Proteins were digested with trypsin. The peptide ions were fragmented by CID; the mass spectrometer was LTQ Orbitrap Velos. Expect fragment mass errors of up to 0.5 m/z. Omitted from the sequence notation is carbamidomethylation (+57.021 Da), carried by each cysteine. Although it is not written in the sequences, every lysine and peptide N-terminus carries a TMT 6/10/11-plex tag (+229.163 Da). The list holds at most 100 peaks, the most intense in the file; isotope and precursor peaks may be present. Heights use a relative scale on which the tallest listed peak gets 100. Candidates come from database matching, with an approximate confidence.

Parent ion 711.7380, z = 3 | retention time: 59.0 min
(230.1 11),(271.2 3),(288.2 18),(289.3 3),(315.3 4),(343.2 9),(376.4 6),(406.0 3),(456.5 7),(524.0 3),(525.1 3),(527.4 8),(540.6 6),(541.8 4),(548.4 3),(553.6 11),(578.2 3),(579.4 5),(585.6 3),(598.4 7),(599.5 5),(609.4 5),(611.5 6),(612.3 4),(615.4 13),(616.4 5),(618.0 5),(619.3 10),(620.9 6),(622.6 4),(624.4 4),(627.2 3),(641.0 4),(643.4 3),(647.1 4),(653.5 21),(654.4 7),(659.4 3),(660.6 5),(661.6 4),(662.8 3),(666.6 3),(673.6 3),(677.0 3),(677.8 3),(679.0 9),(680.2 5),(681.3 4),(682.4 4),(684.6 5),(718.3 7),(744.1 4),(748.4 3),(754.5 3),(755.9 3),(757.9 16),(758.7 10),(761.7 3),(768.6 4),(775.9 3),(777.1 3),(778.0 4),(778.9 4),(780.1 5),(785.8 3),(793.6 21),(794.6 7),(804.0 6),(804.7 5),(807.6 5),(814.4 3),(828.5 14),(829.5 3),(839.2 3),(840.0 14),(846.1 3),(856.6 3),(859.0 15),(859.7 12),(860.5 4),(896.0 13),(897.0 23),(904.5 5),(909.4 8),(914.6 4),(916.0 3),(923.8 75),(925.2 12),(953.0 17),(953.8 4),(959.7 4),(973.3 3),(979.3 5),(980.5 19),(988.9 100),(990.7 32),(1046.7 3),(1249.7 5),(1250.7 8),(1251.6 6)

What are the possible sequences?
LLAATEAEKEAMELR
Estimated confidence: confident

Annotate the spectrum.
mz,ion
288.2,y2
619.3,y5
748.4,y6
553.6,y7^2+
653.5,y9^2+
804.0,y12^2+
896.0,y14^2+
343.2,b1
527.4,b3
598.4,b4
828.5,b6
757.9,b10^2+
793.6,b11^2+
859.0,b12^2+
923.8,b13^2+
980.5,b14^2+
271.2,y2-17
829.5,b6 isotope

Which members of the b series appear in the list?
b1, b3, b4, b6, b10, b11, b12, b13 and b14.

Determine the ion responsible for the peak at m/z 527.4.
Peak m/z 527.4 -> b3: the first 3 residues (LLA), charge 1+.

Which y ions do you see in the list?
y2, y5, y6, y7, y9, y12 and y14.